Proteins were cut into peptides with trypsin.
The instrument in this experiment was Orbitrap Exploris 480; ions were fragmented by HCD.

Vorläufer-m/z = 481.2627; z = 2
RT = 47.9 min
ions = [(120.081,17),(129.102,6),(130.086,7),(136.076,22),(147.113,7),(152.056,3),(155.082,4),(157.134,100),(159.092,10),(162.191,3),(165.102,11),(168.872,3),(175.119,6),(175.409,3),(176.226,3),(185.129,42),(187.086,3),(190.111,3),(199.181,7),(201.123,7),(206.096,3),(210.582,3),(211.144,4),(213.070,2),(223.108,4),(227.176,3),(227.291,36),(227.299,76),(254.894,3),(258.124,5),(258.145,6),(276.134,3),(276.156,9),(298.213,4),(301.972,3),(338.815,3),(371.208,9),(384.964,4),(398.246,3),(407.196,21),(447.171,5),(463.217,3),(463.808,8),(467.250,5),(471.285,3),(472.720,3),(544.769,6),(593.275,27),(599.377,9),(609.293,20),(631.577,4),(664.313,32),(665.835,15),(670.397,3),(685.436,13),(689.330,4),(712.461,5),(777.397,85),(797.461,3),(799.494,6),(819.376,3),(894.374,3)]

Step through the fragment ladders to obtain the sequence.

The precursor, m/z 481.2627 with charge state 2+, has neutral mass 960.511 Da.

y series, read from the C-terminus, beginning at water plus a proton (19.018):
y1 147.113: +128.095 = K
y2 276.156: +129.043 = E
y3 407.196: +131.040 = M
y4 593.275: +186.079 = W
y5 664.313: +71.038 = A
y6 777.397: +113.084 = L/I
Step from the final y ion to the whole peptide (MH+): 184.12 = tentatively A + L/I, order unknown

b ladder, starting at 1.007 for a proton, read from the N-terminus:
b2 185.129: +184.122 = tentatively A + L/I, order unknown
b3 298.213: +113.084 = L/I

Partial sequence: (184.122 Da)LAWMEK. L is written for L/I.

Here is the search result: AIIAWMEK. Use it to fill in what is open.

The gap of 184.122 is AI, calculated 184.121.
The peptide's calculated mass is 960.510 Da.

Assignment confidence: 99%
Labelled peaks:
ion	m/z
y1-H2O	129.102
y1-NH3	130.086
y1	147.113
a2	157.134
imm. W	159.092
b2	185.129
internal-II-CO	199.181
internal-II	227.176
internal-AW	258.124
y2-H2O	258.145
y2	276.156
b3	298.213
internal-IAW	371.208
y3	407.196
internal-WME	447.171
y4	593.275
y5	664.313
y6	777.397